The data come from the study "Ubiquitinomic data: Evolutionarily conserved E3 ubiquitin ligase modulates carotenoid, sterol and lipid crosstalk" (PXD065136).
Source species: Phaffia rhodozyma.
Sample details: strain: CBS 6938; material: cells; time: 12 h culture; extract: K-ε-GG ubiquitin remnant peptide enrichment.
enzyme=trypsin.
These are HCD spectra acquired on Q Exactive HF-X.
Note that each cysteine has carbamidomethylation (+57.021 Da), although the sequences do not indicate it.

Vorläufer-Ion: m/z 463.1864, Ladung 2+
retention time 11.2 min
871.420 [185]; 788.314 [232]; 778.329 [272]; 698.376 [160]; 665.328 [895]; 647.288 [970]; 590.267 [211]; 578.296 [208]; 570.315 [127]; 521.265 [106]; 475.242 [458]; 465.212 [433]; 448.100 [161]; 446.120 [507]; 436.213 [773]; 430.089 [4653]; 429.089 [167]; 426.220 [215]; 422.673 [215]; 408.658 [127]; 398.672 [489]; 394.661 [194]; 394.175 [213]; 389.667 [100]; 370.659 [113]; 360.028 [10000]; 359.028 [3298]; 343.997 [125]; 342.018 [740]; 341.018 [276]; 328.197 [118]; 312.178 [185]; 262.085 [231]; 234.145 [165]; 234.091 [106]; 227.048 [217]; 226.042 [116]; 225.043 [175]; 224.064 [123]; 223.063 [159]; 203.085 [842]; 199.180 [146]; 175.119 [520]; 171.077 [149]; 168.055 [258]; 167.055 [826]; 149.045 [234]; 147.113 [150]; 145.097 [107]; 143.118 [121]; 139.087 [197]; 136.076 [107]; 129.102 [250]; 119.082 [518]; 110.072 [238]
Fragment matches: y1 175.119, y2 312.178, y3 475.242, y4 590.267, y5 647.288, y6 778.329, y6²⁺ 389.667, immonium H 110.072, immonium Y 136.076
Candidates, best first:
  M[+15.9949]MGDYHR (high)
Modified residues: oxidation on M1
Error: +0.0 ppm
Intensity explained: 9%
Bond coverage: 6 of 6
Residues the ladder does not order: none
Further peaks fit a co-eluting peptide: TCSLACSK (2+, m/z 463.71): y1 147.113, y2 234.145, b2 262.085, y3 394.175, y4 465.212, y5 578.296, y6 665.328